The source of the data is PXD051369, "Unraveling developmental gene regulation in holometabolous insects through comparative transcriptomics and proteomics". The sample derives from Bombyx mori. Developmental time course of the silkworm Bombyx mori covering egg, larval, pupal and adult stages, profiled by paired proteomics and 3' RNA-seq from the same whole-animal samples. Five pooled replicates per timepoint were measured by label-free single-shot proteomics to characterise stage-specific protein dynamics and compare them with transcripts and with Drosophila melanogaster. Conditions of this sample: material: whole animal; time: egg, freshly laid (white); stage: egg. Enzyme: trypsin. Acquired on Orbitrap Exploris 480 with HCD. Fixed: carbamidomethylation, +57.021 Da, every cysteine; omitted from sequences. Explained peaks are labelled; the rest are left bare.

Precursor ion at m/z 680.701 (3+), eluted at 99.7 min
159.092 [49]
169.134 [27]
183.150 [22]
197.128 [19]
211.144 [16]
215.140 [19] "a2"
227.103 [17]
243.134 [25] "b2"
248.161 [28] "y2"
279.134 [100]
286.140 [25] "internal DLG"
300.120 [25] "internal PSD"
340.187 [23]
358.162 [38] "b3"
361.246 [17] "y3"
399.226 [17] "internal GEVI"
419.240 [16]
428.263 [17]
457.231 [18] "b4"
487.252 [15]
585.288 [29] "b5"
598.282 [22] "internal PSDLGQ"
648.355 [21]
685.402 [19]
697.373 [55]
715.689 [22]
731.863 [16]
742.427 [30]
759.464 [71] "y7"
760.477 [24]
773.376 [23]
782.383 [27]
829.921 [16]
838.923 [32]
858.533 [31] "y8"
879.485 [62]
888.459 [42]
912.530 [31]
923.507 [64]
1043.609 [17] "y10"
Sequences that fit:
1. IEDVQPSDLGQVGEVIITK (almost certain)
PTMs: none | Calculated mass: 2039.0787 Da | Taxon: Bombyx mori | Residues the ladder does not order: I1-E2, P6-L9, G10-Q11, G13-I16, T18-K19